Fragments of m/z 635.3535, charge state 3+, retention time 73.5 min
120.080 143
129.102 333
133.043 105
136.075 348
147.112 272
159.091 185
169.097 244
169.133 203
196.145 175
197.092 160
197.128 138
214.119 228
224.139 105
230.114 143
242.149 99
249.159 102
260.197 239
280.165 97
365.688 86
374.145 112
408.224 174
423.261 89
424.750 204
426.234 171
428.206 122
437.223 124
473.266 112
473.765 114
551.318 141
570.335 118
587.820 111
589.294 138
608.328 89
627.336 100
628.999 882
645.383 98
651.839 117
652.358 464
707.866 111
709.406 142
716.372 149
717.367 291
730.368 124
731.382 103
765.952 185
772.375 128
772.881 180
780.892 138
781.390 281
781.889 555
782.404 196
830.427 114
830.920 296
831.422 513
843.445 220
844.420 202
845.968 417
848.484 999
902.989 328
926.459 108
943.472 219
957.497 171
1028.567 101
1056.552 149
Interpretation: VNC(+57.02)LQTRAIPVTQYLK (secure, 99%)
Modified residues: carbamidomethylation on C3 | Molecular formula: C84H142N24O24S | Theoretical neutral mass: 1903.0350 Da | Matched intensity: 44% | Bonds covered: 12 of 15 | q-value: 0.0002 | Protein: Afamin (AFM, P43652) | Organism: Homo sapiens | Neutral mass: 1903.039 Da | Order taken from the database: T6-A8, P10-V11
Peak identities:
147.112	y1+
260.197	y2+
423.261	y3+
551.318	y4+
652.358	y5+
848.484	y7+
424.750	y7++
645.383	y11++
709.406	y12++
765.952	y13++
845.968	y14++
902.989	y15++
214.119	b2+
374.145	b3+
943.472	b8+
1056.552	b9+
129.102	y1-H2O+
197.092	b2-NH3+
428.206	b7-NH3++
926.459	b8-NH3+
1028.567	a9+
426.234	int PVTQ
589.294	int PVTQY
133.043	C(cam) immonium
136.075	Y immonium

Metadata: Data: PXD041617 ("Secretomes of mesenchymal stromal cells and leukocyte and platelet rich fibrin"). The analysed material came from Homo sapiens. Recorded for this sample: material: L-PRF conditioned medium; extract: conditioned medium, 3 kDa ultrafiltration. Proteins were proteolysed with trypsin. Fragmentation: HCD; instrument: LTQ Orbitrap Elite.